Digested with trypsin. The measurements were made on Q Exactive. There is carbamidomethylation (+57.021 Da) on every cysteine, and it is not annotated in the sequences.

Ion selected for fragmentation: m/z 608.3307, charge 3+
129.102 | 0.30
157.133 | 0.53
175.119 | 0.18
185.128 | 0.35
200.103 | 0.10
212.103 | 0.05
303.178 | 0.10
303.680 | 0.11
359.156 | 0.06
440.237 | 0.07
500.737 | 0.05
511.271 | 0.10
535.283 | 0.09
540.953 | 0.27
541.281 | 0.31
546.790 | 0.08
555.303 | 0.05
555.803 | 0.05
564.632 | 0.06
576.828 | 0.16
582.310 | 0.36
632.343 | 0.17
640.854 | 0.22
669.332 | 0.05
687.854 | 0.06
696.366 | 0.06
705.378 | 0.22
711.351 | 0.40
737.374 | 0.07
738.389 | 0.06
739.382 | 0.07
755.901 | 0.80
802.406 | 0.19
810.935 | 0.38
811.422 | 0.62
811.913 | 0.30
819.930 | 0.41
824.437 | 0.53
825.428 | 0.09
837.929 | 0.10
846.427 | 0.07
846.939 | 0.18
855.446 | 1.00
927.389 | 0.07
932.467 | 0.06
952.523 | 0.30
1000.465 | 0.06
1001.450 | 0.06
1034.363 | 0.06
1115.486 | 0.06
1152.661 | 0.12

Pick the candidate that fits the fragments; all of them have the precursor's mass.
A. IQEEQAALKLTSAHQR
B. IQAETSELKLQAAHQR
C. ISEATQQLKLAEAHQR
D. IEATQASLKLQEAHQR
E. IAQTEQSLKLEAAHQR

E, IAQTEQSLKLEAAHQR. Matched b and y ions: 5 for A, 8 for B, 8 for C, 6 for D and 16 for E.

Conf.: confident
Peaks accounted for: 157.13 [a2] | 175.12 [y1] | 185.13 [b2] | 200.10 [int AQ] | 303.18 [y2] | 359.16 [int QTE] | 440.24 [y3] | 511.27 [y4] | 576.83 [y10^2+] | 582.31 [y5] | 632.34 [y11-NH3^2+] | 640.85 [y11^2+] | 696.37 [y12-H2O^2+] | 705.38 [y12^2+] | 711.35 [y6] | 755.90 [y13^2+] | 810.94 [y14-H2O^2+] | 811.42 [y14-NH3^2+] | 819.93 [y14^2+] | 824.44 [y7] | 846.94 [y15-NH3^2+] | 855.45 [y15^2+] | 952.52 [y8] | 1152.66 [y10]